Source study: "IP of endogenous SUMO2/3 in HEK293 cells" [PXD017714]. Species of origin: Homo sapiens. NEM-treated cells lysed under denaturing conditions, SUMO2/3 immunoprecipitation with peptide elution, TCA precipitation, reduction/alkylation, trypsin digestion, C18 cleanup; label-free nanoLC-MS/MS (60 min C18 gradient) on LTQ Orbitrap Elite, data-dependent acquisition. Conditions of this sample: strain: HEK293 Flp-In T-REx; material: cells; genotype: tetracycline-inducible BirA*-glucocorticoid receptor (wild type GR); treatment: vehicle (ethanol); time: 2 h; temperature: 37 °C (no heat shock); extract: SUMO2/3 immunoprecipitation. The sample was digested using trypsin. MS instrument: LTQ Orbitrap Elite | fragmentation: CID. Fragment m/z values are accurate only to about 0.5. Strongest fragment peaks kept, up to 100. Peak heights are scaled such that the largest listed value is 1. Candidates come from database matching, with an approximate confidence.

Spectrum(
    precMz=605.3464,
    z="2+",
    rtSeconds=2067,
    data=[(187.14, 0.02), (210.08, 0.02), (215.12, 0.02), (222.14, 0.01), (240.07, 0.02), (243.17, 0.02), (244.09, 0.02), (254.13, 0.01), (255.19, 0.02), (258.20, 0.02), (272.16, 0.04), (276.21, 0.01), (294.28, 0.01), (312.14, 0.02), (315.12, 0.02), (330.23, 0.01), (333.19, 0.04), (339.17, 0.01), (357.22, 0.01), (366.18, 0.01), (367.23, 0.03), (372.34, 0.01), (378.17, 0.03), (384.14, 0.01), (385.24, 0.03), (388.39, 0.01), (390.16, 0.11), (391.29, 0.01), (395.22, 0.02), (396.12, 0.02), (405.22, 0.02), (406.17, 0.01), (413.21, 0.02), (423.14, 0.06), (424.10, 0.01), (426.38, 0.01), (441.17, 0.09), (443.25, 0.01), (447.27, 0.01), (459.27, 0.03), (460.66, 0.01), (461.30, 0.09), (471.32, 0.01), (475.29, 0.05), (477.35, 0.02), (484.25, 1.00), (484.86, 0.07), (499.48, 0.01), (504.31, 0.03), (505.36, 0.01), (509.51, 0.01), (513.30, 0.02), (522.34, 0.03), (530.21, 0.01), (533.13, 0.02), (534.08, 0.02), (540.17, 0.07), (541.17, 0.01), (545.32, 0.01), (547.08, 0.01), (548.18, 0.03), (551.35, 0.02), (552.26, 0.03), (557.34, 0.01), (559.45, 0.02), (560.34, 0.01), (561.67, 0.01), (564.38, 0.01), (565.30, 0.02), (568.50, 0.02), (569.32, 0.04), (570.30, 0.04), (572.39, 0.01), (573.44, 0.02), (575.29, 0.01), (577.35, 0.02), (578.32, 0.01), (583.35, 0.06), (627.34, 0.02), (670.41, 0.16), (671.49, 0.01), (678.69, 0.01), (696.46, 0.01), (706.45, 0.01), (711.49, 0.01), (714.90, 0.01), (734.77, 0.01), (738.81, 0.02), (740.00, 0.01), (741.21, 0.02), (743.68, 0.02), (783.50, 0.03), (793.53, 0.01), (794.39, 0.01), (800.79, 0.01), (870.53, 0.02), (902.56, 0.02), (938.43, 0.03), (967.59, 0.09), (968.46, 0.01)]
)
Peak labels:
m/z 272.16: y2+
m/z 385.24: y3+
m/z 583.35: y5+
m/z 670.41: y6+
m/z 783.50: y7+
m/z 967.59: y9+
m/z 484.25: y9++
m/z 540.17: b5+
m/z 627.34: b6+
m/z 938.43: b9+
m/z 255.19: y2-NH3+
m/z 367.23: y3-H2O+
m/z 565.30: y5-H2O+
m/z 522.34: b5-H2O+
m/z 541.17: b5+ M+1
m/z 671.49: y6+ M+1
m/z 968.46: y9+ M+1
Assignment: EIPSLSPTIPR - confident, 99%
Elemental formula: C54H92N14O17; Mass error: +1.5 ppm; Explained intensity: 49%; Backbone bonds with an ion: 6 of 10; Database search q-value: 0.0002; Protein: Zinc finger protein 777 (ZNF777, Q9ULD5); Protein positions: 42-52